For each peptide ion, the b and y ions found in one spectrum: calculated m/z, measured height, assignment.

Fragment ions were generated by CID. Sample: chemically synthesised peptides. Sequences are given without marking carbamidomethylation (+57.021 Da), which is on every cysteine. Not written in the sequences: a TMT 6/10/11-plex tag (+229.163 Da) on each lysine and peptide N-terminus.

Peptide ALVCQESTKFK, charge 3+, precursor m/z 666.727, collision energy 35
```text
peak_mz: 262.176, rel_int: 0.01, annotation: y2++;
peak_mz: 301.207, rel_int: 0.26, annotation: b1;
peak_mz: 376.276, rel_int: 0.33, annotation: y1;
peak_mz: 414.291, rel_int: 0.43, annotation: b2;
peak_mz: 440.805, rel_int: 0.12, annotation: y3++;
peak_mz: 491.328, rel_int: 0.22, annotation: y4++;
peak_mz: 513.360, rel_int: 0.45, annotation: b3;
peak_mz: 523.344, rel_int: 0.43, annotation: y2;
peak_mz: 534.845, rel_int: 1.00, annotation: y5++;
peak_mz: 599.366, rel_int: 0.16, annotation: y6++;
peak_mz: 673.390, rel_int: 0.11, annotation: b4;
peak_mz: 738.418, rel_int: 0.39, annotation: b9++;
peak_mz: 743.410, rel_int: 0.50, annotation: y8++;
peak_mz: 792.945, rel_int: 0.56, annotation: y9++;
peak_mz: 801.449, rel_int: 0.12, annotation: b5;
peak_mz: 811.952, rel_int: 0.33, annotation: b10++;
peak_mz: 849.487, rel_int: 0.93, annotation: y10++;
peak_mz: 880.602, rel_int: 0.10, annotation: y3;
peak_mz: 930.492, rel_int: 0.38, annotation: b6;
peak_mz: 981.650, rel_int: 0.06, annotation: y4;
peak_mz: 1017.524, rel_int: 0.10, annotation: b7;
peak_mz: 1068.682, rel_int: 0.10, annotation: y5;
peak_mz: 1197.724, rel_int: 0.03, annotation: y6;
peak_mz: 1325.783, rel_int: 0.02, annotation: y7;
peak_mz: 1475.829, rel_int: 0.01, annotation: b9
```

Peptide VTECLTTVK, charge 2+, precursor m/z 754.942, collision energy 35
```text
peak_mz: 329.239, rel_int: 0.47, annotation: b1;
peak_mz: 376.276, rel_int: 0.83, annotation: y1;
peak_mz: 430.286, rel_int: 0.21, annotation: b2;
peak_mz: 475.344, rel_int: 0.35, annotation: y2;
peak_mz: 475.781, rel_int: 0.07, annotation: y6++;
peak_mz: 559.329, rel_int: 0.53, annotation: b3;
peak_mz: 576.392, rel_int: 0.48, annotation: y3;
peak_mz: 677.440, rel_int: 0.76, annotation: y4;
peak_mz: 719.360, rel_int: 0.47, annotation: b4;
peak_mz: 790.524, rel_int: 0.34, annotation: y5;
peak_mz: 832.444, rel_int: 0.44, annotation: b5;
peak_mz: 933.491, rel_int: 0.39, annotation: b6;
peak_mz: 950.554, rel_int: 0.64, annotation: y6;
peak_mz: 1034.539, rel_int: 0.24, annotation: b7;
peak_mz: 1079.597, rel_int: 0.31, annotation: y7;
peak_mz: 1133.607, rel_int: 0.23, annotation: b8;
peak_mz: 1180.645, rel_int: 1.00, annotation: y8
```

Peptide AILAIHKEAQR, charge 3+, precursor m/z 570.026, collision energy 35
```text
peak_mz: 175.119, rel_int: 0.14, annotation: y1;
peak_mz: 301.207, rel_int: 0.23, annotation: b1;
peak_mz: 303.178, rel_int: 0.02, annotation: y2;
peak_mz: 374.215, rel_int: 0.36, annotation: y3;
peak_mz: 414.291, rel_int: 0.17, annotation: b2;
peak_mz: 424.781, rel_int: 0.08, annotation: b6++;
peak_mz: 430.761, rel_int: 0.07, annotation: y5++;
peak_mz: 499.291, rel_int: 1.00, annotation: y6++;
peak_mz: 503.257, rel_int: 0.12, annotation: y4;
peak_mz: 527.375, rel_int: 0.22, annotation: b3;
peak_mz: 555.833, rel_int: 0.26, annotation: y7++;
peak_mz: 591.351, rel_int: 0.15, annotation: y8++;
peak_mz: 598.413, rel_int: 0.34, annotation: b4;
peak_mz: 603.410, rel_int: 0.28, annotation: b7++;
peak_mz: 647.893, rel_int: 0.16, annotation: y9++;
peak_mz: 667.932, rel_int: 0.76, annotation: b8++;
peak_mz: 703.450, rel_int: 0.32, annotation: b9++;
peak_mz: 704.435, rel_int: 0.43, annotation: y10++;
peak_mz: 711.497, rel_int: 0.35, annotation: b5;
peak_mz: 767.479, rel_int: 0.71, annotation: b10++;
peak_mz: 848.556, rel_int: 0.06, annotation: b6;
peak_mz: 860.515, rel_int: 0.08, annotation: y5;
peak_mz: 997.574, rel_int: 0.06, annotation: y6;
peak_mz: 1110.658, rel_int: 0.02, annotation: y7;
peak_mz: 1181.695, rel_int: 0.02, annotation: y8
```

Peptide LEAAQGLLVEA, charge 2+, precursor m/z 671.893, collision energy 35
```text
peak_mz: 219.098, rel_int: 0.12, annotation: y2;
peak_mz: 318.166, rel_int: 0.19, annotation: y3;
peak_mz: 431.250, rel_int: 0.25, annotation: y4;
peak_mz: 601.356, rel_int: 0.06, annotation: y6;
peak_mz: 614.371, rel_int: 0.12, annotation: b4;
peak_mz: 729.414, rel_int: 0.06, annotation: y7;
peak_mz: 742.430, rel_int: 0.19, annotation: b5;
peak_mz: 799.451, rel_int: 0.12, annotation: b6;
peak_mz: 912.535, rel_int: 1.00, annotation: b7;
peak_mz: 1025.619, rel_int: 0.81, annotation: b8;
peak_mz: 1124.688, rel_int: 0.75, annotation: b9
```

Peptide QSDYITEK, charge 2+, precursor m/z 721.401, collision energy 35
```text
peak_mz: 358.229, rel_int: 0.16, annotation: b1;
peak_mz: 376.276, rel_int: 0.29, annotation: y1;
peak_mz: 445.261, rel_int: 0.10, annotation: b2;
peak_mz: 505.318, rel_int: 0.15, annotation: y2;
peak_mz: 542.790, rel_int: 0.02, annotation: y7++;
peak_mz: 560.288, rel_int: 1.00, annotation: b3;
peak_mz: 606.366, rel_int: 0.28, annotation: y3;
peak_mz: 723.351, rel_int: 0.03, annotation: b4;
peak_mz: 836.435, rel_int: 0.22, annotation: b5;
peak_mz: 882.513, rel_int: 0.91, annotation: y5;
peak_mz: 937.483, rel_int: 0.06, annotation: b6;
peak_mz: 997.540, rel_int: 0.12, annotation: y6;
peak_mz: 1066.525, rel_int: 0.20, annotation: b7;
peak_mz: 1084.572, rel_int: 0.31, annotation: y7
```

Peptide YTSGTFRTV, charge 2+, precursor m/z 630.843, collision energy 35
```text
peak_mz: 219.134, rel_int: 0.02, annotation: y2;
peak_mz: 393.234, rel_int: 0.11, annotation: b1;
peak_mz: 434.730, rel_int: 0.01, annotation: y8++;
peak_mz: 494.281, rel_int: 0.06, annotation: b2;
peak_mz: 522.303, rel_int: 0.58, annotation: y4;
peak_mz: 572.303, rel_int: 0.19, annotation: b8++;
peak_mz: 581.313, rel_int: 1.00, annotation: b3;
peak_mz: 623.351, rel_int: 0.01, annotation: y5;
peak_mz: 638.335, rel_int: 0.03, annotation: b4;
peak_mz: 680.373, rel_int: 0.05, annotation: y6;
peak_mz: 739.382, rel_int: 0.16, annotation: b5;
peak_mz: 767.405, rel_int: 0.09, annotation: y7;
peak_mz: 868.452, rel_int: 0.26, annotation: y8;
peak_mz: 886.451, rel_int: 0.11, annotation: b6
```

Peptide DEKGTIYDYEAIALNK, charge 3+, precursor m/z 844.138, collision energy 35
```text
peak_mz: 302.205, rel_int: 0.01, annotation: y3++;
peak_mz: 345.197, rel_int: 0.06, annotation: b1;
peak_mz: 376.276, rel_int: 0.11, annotation: y1;
peak_mz: 416.252, rel_int: 0.02, annotation: b3++;
peak_mz: 474.240, rel_int: 0.04, annotation: b2;
peak_mz: 490.319, rel_int: 0.37, annotation: y2;
peak_mz: 495.287, rel_int: 0.03, annotation: b5++;
peak_mz: 551.829, rel_int: 0.05, annotation: b6++;
peak_mz: 603.403, rel_int: 0.41, annotation: y3;
peak_mz: 633.361, rel_int: 0.10, annotation: b7++;
peak_mz: 674.440, rel_int: 0.60, annotation: y4;
peak_mz: 690.874, rel_int: 0.81, annotation: b8++;
peak_mz: 771.424, rel_int: 0.03, annotation: y11++;
peak_mz: 772.406, rel_int: 0.19, annotation: b9++;
peak_mz: 787.524, rel_int: 0.20, annotation: y5;
peak_mz: 821.948, rel_int: 0.01, annotation: y12++;
peak_mz: 836.927, rel_int: 0.08, annotation: b10++;
peak_mz: 858.561, rel_int: 0.15, annotation: y6;
peak_mz: 872.446, rel_int: 0.89, annotation: b11++;
peak_mz: 928.988, rel_int: 0.92, annotation: b12++;
peak_mz: 964.506, rel_int: 1.00, annotation: b13++;
peak_mz: 987.604, rel_int: 0.05, annotation: y7;
peak_mz: 1021.048, rel_int: 0.34, annotation: b14++;
peak_mz: 1078.070, rel_int: 0.16, annotation: b15++;
peak_mz: 1093.609, rel_int: 0.05, annotation: y15++;
peak_mz: 1102.651, rel_int: 0.02, annotation: b6;
peak_mz: 1150.667, rel_int: 0.22, annotation: y8;
peak_mz: 1265.714, rel_int: 0.04, annotation: b7;
peak_mz: 1380.741, rel_int: 0.02, annotation: b8;
peak_mz: 1428.757, rel_int: 0.03, annotation: y10
```